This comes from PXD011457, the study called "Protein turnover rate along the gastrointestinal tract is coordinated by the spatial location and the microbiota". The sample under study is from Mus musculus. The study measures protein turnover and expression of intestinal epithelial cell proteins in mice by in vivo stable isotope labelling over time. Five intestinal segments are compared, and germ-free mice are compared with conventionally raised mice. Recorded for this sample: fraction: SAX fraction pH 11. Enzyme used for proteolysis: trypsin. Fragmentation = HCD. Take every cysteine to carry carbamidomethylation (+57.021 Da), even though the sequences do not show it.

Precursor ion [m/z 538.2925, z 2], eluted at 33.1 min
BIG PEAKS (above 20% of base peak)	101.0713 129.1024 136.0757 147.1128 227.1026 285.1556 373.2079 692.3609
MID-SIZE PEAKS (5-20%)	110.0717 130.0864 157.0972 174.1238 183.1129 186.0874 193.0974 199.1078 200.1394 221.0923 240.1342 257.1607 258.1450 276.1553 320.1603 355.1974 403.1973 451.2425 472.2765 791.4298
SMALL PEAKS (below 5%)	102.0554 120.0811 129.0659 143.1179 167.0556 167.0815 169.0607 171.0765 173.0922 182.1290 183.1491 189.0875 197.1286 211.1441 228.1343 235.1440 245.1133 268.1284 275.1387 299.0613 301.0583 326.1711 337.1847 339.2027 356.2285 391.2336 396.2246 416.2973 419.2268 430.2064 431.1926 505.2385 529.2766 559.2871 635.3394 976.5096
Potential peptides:
  VGQVGYVPEK (99%)
Monoisotopic mass: 1074.5710 Da
Bond coverage: 9 of 9
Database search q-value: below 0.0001
Protein match: F-BAR and double SH3 domains protein 2 (Fchsd2, Q3USJ8)
Residues: 514-523
Taxon: Mus musculus
Residues the ladder does not order: none
Fragment ions: 147.1128 -> y1; 276.1553 -> y2; 373.2079 -> y3; 472.2765 -> y4; 635.3394 -> y5; 692.3609 -> y6; 791.4298 -> y7; 976.5096 -> y9; 157.0972 -> b2; 285.1556 -> b3; 130.0864 -> y1-NH3; 258.1450 -> y2-H2O; 355.1974 -> y3-H2O; 451.2425 -> y8-H2O^2; 268.1284 -> b3-NH3; 129.1024 -> a2; 257.1607 -> a3; 186.0874 -> int(GQ); 193.0974 -> int(GY-CO); 197.1286 -> int(VP); 199.1078 -> int(PE-CO); 200.1394 -> int(QV-CO); 221.0923 -> int(GY); 227.1026 -> int(PE); 228.1343 -> int(QV); 320.1603 -> int(VGY); 326.1711 -> int(VPE); 419.2268 -> int(VGYV); 101.0713 -> imm. Q; 102.0554 -> imm. E; 136.0757 -> imm. Y